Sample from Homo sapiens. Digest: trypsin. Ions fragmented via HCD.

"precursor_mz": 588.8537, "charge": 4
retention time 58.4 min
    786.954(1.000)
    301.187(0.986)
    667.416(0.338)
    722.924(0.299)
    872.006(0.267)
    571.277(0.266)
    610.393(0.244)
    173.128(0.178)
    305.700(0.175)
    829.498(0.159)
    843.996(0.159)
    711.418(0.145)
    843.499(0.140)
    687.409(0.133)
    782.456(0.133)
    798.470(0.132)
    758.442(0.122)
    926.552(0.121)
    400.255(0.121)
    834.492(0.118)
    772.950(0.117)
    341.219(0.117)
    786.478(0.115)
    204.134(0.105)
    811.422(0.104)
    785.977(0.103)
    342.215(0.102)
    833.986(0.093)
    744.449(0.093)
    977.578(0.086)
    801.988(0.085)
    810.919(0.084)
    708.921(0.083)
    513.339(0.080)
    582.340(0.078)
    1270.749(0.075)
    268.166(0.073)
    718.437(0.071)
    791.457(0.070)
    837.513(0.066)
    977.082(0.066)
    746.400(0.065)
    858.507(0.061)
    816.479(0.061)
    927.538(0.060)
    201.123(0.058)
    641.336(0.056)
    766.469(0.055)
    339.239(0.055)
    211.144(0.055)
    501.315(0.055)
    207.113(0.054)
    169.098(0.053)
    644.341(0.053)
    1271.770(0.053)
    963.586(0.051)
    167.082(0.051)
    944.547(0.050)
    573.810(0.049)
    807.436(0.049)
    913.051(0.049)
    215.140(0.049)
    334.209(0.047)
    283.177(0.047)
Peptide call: TVARSPVAPARGPLAAGLGPLVPGK
Confidence: 0.99
Mods: none; Mass error: +2.4 ppm; Share of listed intensity explained: 67%; Protein match: Transcription factor MafG (MAFG, O15525); Position in protein: 120-144; Organism: Homo sapiens; Neutral mass: 2351.386 Da; Order taken from the database: T1-V2, A3-V7, P9-G12, P13-L14, G24-K25
Annotated peaks:
mz,ion
169.098,internal AP
173.128,a2
201.123,b2
204.134,y2
211.144,internal PL
268.166,internal PVA
283.177,y3-H2O
301.187,y3
305.700,y6^2
334.209,y7^2
400.255,y4
513.339,y5
582.340,b12^2
610.393,y6
667.416,y7
687.409,b14^2
711.418,b7
722.924,b15^2
758.442,b16^2
782.456,b8
785.977,y17^2
786.478,y17^2+i
786.954,b17^2
834.492,b18-H2O^2
837.513,y9
843.499,b18^2
843.996,b18^2+i
872.006,b19^2
977.082,b21^2
977.578,b21^2+i